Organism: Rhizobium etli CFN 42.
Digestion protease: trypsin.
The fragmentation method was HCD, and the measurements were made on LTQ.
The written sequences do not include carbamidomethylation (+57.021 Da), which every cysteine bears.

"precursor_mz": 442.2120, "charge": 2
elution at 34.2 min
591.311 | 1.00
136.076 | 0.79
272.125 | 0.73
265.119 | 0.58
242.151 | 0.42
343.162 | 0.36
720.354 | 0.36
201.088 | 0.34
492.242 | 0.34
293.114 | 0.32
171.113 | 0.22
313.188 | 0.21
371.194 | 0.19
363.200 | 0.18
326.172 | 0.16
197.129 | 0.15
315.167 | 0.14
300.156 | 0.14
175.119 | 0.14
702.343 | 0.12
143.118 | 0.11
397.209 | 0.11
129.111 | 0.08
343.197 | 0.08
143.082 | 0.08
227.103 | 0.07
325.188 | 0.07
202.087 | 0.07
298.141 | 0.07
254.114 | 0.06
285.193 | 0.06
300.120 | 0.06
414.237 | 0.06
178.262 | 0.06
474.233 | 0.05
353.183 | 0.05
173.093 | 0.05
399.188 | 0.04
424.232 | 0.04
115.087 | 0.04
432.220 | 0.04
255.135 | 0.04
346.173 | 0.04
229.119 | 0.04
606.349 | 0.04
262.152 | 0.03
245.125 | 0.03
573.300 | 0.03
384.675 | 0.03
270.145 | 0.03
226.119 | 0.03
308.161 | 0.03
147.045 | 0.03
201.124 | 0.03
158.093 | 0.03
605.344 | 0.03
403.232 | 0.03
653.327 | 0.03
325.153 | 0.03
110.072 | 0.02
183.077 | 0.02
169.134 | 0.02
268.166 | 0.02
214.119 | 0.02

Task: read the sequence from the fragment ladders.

A neutral mass of 882.409 Da follows from the precursor at m/z 442.2120 with charge 2+.

y ladder, read from the C-terminal end, beginning with water plus a proton (19.018):
y1 175.119: +156.101 = R
y2 262.152: +87.033 = S
y3 363.200: +101.048 = T
y4 492.242: +129.042 = E
y5 591.311: +99.069 = V
y6 720.354: +129.043 = E
Last y ion to whole peptide (MH+): 163.06 = Y

The peptide assignment is YEVETSR, for which the calculated mass is 882.408 Da.

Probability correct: 99%
Assigned peaks: 136.076 (immonium Y), 158.093 (y1-NH3), 175.119 (y1), 201.124 (int EV-CO), 229.119 (int EV), 245.125 (y2-NH3), 262.152 (y2), 265.119 (a2), 293.114 (b2), 346.173 (y3-NH3), 363.200 (y3), 474.233 (y4-H2O), 492.242 (y4), 573.300 (y5-H2O), 591.311 (y5), 702.343 (y6-H2O), 720.354 (y6)